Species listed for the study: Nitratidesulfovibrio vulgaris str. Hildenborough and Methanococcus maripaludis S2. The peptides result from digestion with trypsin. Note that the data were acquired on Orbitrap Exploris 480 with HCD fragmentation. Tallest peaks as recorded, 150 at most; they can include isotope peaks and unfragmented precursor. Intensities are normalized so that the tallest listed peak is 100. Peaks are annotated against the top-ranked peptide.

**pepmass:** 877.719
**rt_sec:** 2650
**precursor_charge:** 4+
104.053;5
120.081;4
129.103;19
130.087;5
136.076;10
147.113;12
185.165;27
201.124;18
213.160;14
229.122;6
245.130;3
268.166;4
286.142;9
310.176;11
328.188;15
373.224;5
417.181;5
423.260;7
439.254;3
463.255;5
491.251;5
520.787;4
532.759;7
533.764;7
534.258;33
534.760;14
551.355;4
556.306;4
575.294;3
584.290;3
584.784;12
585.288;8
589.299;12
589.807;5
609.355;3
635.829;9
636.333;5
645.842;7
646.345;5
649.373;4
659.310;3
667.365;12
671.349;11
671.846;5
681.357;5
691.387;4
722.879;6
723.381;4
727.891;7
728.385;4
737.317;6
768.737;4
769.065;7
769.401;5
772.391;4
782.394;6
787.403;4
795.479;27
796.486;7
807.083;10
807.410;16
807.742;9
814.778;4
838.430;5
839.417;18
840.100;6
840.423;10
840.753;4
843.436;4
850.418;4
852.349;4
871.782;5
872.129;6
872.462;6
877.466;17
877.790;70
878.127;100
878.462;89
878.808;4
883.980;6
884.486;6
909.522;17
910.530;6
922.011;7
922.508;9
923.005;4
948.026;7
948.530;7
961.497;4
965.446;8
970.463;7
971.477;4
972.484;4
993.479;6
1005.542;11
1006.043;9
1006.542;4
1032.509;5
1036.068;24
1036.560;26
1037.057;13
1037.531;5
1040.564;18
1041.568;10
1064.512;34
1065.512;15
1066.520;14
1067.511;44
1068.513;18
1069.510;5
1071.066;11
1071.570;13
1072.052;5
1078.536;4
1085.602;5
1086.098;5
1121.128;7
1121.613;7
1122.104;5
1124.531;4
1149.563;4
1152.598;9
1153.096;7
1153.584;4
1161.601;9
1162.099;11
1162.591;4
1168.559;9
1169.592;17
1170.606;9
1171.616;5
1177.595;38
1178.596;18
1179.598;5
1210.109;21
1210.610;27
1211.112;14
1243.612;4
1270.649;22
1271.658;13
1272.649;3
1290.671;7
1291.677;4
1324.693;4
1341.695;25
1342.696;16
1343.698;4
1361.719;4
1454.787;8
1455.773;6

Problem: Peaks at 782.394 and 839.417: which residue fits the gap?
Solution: A difference of 57.023 is observed; it matches glycine (G), residue mass 57.021.

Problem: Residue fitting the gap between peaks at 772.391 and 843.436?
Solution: The two peaks differ by 71.045; this matches alanine (A), residue mass 71.037.

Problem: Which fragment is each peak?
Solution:
  667.37 y7
  782.39 y8
  839.42 y9
  970.46 y10
  1067.51 y11
  534.26 y11(2+)
  1168.56 y12
  584.78 y12(2+)
  229.12 b2
  286.14 b3
  417.18 b4
  659.31 b6
  772.39 b7
  843.44 b8
  972.48 b9
  1341.70 b13
  922.01 b17(2+)
  1036.07 b19(2+)
  1085.60 b20(2+)
  1121.13 b21(2+)
  1153.58 b11-H2O
  1324.69 b13-NH3
  201.12 a2
  328.19 int. IDV
  104.05 immonium M
  136.08 immonium Y
  534.76 y11(2+) M+1
  585.29 y12(2+) M+1
  840.42 y9 M+1
  922.51 b17(2+) M+1
  923.01 b17(2+) M+2
  1068.51 y11 M+1
  1069.51 y11 M+2
  1086.10 b20(2+) M+1
  1342.70 b13 M+1
  1343.70 b13 M+2

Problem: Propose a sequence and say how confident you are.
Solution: DIGMLELAEKAGIKYPLIDVAVTPMGN[Deamidated]GAGHAVR
Posterior probability: 0.98

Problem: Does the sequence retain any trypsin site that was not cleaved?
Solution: Total missed: 2 (after K10 and K14).

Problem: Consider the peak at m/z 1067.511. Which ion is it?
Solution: The m/z 1067.511 peak is y11, meaning the last 11 residues (PMGNGAGHAVR), charge 1+.

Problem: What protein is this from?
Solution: Tetrahydromethanopterin S-methyltransferase subunit H (mtrH, Q6LWY7, Methanococcus maripaludis), residues 177 to 210.

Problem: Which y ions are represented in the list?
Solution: y7, y8, y9, y10, y11 and y12.